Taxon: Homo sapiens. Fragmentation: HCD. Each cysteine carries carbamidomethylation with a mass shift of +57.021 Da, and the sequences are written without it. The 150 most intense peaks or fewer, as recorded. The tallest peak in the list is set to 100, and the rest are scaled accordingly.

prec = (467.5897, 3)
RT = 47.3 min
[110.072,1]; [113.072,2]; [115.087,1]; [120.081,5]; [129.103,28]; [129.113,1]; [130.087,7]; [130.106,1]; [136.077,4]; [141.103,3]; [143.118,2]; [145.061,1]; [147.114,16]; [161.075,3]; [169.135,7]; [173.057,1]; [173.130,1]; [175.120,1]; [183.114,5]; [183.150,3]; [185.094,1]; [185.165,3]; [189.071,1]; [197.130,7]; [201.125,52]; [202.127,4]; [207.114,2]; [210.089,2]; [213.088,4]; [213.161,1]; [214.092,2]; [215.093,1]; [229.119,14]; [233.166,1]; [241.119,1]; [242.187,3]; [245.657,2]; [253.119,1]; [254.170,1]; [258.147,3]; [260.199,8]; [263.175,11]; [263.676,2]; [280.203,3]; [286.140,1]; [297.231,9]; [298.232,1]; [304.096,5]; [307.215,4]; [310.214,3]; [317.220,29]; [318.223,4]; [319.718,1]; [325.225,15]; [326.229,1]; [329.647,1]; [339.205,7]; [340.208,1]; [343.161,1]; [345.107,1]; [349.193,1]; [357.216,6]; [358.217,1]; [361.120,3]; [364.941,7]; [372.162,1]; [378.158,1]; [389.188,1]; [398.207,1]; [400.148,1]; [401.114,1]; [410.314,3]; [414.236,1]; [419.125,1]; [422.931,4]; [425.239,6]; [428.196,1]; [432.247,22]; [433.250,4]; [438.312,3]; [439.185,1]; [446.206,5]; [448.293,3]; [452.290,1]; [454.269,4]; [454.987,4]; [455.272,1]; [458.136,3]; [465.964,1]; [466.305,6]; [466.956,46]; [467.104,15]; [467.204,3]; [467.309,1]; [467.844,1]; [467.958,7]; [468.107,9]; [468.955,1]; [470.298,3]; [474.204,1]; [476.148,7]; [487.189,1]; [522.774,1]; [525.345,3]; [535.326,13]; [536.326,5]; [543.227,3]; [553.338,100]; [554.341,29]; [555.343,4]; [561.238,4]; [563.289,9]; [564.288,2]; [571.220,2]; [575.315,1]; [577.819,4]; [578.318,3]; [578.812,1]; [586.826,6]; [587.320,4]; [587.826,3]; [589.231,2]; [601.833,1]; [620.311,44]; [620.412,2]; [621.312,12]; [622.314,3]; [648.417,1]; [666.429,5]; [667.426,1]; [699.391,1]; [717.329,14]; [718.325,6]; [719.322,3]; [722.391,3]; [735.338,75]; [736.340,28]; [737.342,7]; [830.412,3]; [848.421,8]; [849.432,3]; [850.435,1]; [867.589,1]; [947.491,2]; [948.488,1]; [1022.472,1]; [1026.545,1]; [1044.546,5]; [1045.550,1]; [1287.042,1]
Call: DLKPVIDGMDGIK, high
Modifications: none
Chemical formula: C61H105N15O20S
Share of listed intensity explained: 71%
Backbone bonds with an ion: 11 of 12
Source protein: Protein kinase C zeta type (PRKCZ, Q05513)
Species: Homo sapiens
Identified fragments:
147.11,y1
260.20,y2
317.22,y3
432.25,y4
563.29,y5
620.31,y6
735.34,y7
848.42,y8
947.49,y9
1044.55,y10
522.77,y10++
586.83,y11++
229.12,b2
357.22,b3
454.27,b4
553.34,b5
666.43,b6
129.10,y1-H2O
130.09,y1-NH3
242.19,y2-H2O
414.24,y4-H2O
717.33,y7-H2O
830.41,y8-H2O
577.82,y11-H2O++
339.21,b3-H2O
535.33,b5-H2O
648.42,b6-H2O
201.13,a2
525.35,a5
145.06,DG-CO internal
161.08,GM-CO internal
169.14,PV-CO internal
173.06,DG internal
185.17,VI-CO internal
189.07,GM internal
197.13,PV internal
213.16,VI internal
286.14,IDG internal
304.10,DGM internal
310.21,PVI internal
325.23,KPV internal
361.12,GMDG internal
419.13,DGMD internal
425.24,PVID internal
438.31,LKPV internal
130.11,y1-H2O M+1
202.13,a2 M+1
318.22,y3 M+1
326.23,KPV internal M+1
340.21,b3-H2O M+1
358.22,b3 M+1
433.25,y4 M+1
455.27,b4 M+1
536.33,b5-H2O M+1
554.34,b5 M+1
555.34,b5 M+2
564.29,y5 M+1
578.32,y11-H2O++ M+1
621.31,y6 M+1
622.31,y6 M+2
736.34,y7 M+1
737.34,y7 M+2
948.49,y9 M+1
1045.55,y10 M+1